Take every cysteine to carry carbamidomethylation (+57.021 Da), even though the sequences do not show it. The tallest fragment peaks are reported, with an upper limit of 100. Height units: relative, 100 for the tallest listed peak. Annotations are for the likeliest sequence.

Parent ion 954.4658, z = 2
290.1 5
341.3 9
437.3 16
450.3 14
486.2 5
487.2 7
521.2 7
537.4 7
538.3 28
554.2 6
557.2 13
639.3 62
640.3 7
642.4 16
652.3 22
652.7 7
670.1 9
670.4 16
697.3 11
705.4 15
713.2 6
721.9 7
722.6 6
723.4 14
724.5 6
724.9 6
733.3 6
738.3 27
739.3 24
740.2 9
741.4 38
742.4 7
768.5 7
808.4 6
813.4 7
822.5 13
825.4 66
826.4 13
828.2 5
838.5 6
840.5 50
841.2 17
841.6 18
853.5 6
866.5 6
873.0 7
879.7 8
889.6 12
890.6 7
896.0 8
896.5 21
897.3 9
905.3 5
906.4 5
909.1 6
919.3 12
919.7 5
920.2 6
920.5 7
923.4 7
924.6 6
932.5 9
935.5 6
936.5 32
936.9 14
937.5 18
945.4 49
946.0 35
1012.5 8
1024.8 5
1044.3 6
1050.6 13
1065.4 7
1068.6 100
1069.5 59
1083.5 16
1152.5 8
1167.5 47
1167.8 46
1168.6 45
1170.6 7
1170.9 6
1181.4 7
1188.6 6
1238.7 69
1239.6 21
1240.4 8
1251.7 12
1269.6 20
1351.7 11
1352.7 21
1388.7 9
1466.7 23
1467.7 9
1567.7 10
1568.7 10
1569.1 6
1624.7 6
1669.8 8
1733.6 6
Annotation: 290.1 = y2; 437.3 = y3; 538.3 = y4; 639.3 = y5; 738.3 = y6; 825.4 = y7; 896.5 = y8; 1068.6 = y10; 1167.5 = y11; 1238.7 = y12; 1351.7 = y13; 1466.7 = y14; 1567.7 = y15; 341.3 = b4; 557.2 = b6; 670.4 = b7; 741.4 = b8; 840.5 = b9; 1012.5 = b11; 1083.5 = b12; 1170.6 = b13; 1269.6 = b14; 521.2 = y4-NH3; 808.4 = y7-NH3; 935.5 = y9-H2O; 936.5 = y9-NH3; 724.9 = y14-H2O^2; 652.3 = b7-H2O; 723.4 = b8-H2O; 822.5 = b9-H2O; 1152.5 = b13-H2O; 1251.7 = b14-H2O; 1352.7 = b15-H2O; 642.4 = a7; 945.4 = parent-H2O^2; 640.3 = y5 iso1; 724.5 = b8-H2O iso1; 742.4 = b8 iso1; 826.4 = y7 iso1; 897.3 = y8 iso1; 1069.5 = y10 iso1; 1239.6 = y12 iso1; 1467.7 = y14 iso1; 1568.7 = y15 iso1
What it could be:
- APATTDLAVDGASVTTFDR - 99%
Mods: none
Molecular formula: C81H130N22O31
Error: -5.3 ppm
Share of listed intensity explained: 64%
Bond coverage: 13 of 18
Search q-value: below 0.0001
From protein: RmlD-like substrate binding domain-containing protein (AB1Y20_015939, A0AB34JY56)
Residues: 2-20
Species: Prymnesium parvum
Observed mass: 1906.917 Da

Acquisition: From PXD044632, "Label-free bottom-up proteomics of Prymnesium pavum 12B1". The material is from Prymnesium parvum. The sample: strain: 12B1; material: lyophilized cell pellet; extract: tryptic peptides (urea/SDS lysate). Proteins were subjected to digestion with trypsin. Acquisition details: instrument Orbitrap Fusion, fragmentation CID. Low-resolution MS/MS; allow 0.5 m/z on fragment masses.